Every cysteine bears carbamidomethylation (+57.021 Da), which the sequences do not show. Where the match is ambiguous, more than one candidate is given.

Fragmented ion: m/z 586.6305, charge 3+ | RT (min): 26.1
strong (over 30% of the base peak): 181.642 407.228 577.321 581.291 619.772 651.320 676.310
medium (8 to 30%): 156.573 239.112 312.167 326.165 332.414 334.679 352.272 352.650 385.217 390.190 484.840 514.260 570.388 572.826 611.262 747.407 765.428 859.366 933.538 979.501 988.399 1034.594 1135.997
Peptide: RIDEHQTENDLFIK (0.90)
Modified residues: none; Elemental formula: C76H120N22O26; Calculated monoisotopic mass: 1756.8744 Da; Error: -2.7 ppm; Share of listed intensity explained: 29%; Bond coverage: 6 of 13; Order not fixed by the main ion series: R1-D3, T7-D10, F12-K14
Fragment annotation: 326.165 b5^2, 385.217 b3, 390.190 b6^2, 514.260 b4, 611.262 b10-17^2, 619.772 b10^2, 651.320 b5, 676.310 b11^2, 979.501 y8

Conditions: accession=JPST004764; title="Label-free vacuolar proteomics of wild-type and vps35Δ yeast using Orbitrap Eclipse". organism=Saccharomyces cerevisiae. The sample: strain: BY4741; material: isolated vacuoles; genotype: vps35 deletion; time: stationary phase. The digesting enzyme was trypsin. Setup: Orbitrap Eclipse, HCD.